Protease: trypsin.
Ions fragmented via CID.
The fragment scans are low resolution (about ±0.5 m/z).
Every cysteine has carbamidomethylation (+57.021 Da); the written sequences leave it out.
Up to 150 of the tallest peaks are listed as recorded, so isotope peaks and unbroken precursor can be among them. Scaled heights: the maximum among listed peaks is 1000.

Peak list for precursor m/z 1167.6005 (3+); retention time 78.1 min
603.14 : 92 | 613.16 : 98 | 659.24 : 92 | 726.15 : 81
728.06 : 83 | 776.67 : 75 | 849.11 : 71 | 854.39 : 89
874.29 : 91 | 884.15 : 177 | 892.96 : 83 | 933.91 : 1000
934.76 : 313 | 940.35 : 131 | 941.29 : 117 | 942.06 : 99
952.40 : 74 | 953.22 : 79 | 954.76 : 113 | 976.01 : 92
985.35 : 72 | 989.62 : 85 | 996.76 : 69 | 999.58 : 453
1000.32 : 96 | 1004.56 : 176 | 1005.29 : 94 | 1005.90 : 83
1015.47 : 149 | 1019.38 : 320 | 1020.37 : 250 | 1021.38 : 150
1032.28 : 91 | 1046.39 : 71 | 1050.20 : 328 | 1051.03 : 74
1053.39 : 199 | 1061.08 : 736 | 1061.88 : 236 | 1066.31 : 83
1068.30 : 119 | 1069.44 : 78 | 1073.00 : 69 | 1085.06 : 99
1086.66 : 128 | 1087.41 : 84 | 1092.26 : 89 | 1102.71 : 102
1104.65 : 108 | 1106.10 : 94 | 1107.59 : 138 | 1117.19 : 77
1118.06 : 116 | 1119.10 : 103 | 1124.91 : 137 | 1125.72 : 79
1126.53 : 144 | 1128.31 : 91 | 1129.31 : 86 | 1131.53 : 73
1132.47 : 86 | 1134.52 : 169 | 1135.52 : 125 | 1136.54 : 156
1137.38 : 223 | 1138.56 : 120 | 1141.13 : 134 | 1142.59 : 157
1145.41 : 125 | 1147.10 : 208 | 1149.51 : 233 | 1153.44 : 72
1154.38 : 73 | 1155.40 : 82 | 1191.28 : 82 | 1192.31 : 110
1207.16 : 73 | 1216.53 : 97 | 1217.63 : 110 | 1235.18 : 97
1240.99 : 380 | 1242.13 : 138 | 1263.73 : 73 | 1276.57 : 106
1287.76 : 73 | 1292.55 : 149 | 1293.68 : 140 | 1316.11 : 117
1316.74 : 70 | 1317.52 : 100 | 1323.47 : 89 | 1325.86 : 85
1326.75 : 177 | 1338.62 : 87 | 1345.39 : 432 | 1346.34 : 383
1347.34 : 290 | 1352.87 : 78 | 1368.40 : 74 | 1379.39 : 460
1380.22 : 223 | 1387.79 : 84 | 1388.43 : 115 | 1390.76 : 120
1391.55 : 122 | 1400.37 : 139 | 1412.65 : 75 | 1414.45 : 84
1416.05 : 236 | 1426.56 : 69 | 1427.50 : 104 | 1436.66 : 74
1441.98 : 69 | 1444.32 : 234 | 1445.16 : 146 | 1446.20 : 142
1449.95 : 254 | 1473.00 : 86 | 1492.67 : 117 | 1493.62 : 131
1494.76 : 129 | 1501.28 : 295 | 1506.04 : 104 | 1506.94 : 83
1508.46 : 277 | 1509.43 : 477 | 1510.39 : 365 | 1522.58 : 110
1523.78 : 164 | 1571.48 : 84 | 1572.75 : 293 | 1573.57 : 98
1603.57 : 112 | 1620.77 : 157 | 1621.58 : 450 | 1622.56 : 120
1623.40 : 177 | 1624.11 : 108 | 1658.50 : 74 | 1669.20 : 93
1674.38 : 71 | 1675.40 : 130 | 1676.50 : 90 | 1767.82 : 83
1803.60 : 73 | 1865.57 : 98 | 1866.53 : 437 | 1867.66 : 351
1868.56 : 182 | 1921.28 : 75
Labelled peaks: y5 = 603.14; y9 = 1019.38; y10 +N(+0.98) = 1134.52; y12 +TG = 1292.55; y14 +LS = 1492.67; y22++ = 1216.53; y25++ +QTL = 1387.79; y26++ +L = 1444.32; b7 = 854.39; b11 = 1338.62; b15++ = 884.15; b18++ +LQL = 1061.08; b19++ +S = 1104.65; b20++ +T = 1155.40; b22++ +GN(+0.98) = 1240.99; b25+++ +GLF = 933.91; b17++ or b27+++ = 1004.56; y9 M+1 = 1020.37; y10 M+1 = 1135.52; y12 M+1 = 1293.68; y14 M+1 = 1493.62
Top hit: SFQHLLQTLNRPDSELQLSTGN(+0.98)GLFVNNDLK as its M+1 isotope, 85%
Modifications: deamidation on N22 | Calculated monoisotopic mass: 3498.7743 Da | Matched intensity: 21% | Bonds covered: 14 of 30 | Order taken from the database: S1-L5, T8-L9, N10-R11, P12-E15, L16-Q17, G23-F25, N27-K31